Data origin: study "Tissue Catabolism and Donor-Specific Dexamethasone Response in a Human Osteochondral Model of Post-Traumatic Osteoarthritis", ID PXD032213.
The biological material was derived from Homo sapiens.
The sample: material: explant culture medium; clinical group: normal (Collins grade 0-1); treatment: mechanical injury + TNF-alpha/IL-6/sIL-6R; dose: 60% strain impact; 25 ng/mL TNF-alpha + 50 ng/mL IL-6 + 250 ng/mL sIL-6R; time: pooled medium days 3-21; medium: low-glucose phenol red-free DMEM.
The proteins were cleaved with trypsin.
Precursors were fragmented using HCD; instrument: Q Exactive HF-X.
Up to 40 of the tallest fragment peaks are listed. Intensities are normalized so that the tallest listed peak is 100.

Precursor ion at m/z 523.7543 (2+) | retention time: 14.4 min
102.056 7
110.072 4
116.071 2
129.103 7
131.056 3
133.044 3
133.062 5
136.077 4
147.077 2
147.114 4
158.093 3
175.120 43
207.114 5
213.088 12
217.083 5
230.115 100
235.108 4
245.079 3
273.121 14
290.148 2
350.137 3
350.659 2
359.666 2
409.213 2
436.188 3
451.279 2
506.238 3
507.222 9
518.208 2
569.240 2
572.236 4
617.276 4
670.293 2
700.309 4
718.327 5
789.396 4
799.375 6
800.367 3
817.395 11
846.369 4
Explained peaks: imm C(cam) 133.044 | y(1) 133.062 | y(2)-NH3 213.088 | y(2) 230.115 | b(6)-H2O++ 350.659 | b(6)++ 359.666 | b(4) 518.208 | b(5) 617.276 | b(6)-H2O 700.309 | b(6) 718.327 | a(7) 789.396 | b(7)-H2O 799.375 | b(7)-NH3 800.367 | b(7) 817.395
Interpretation: KDNC[Carbamidomethyl]VTVPN (0.99)
Modified residues: carbamidomethylation on C4; Elemental formula: C42H71N13O16S; Theoretical neutral mass: 1045.4862 Da; Share of listed intensity explained: 53%; Bond coverage: 5 of 8; Protein: Cartilage oligomeric matrix protein (COMP, P49747); Location: 289-297; Taxon: Homo sapiens; Precursor neutral mass: 1045.494 Da; Order not shown by the fragments: K1-C4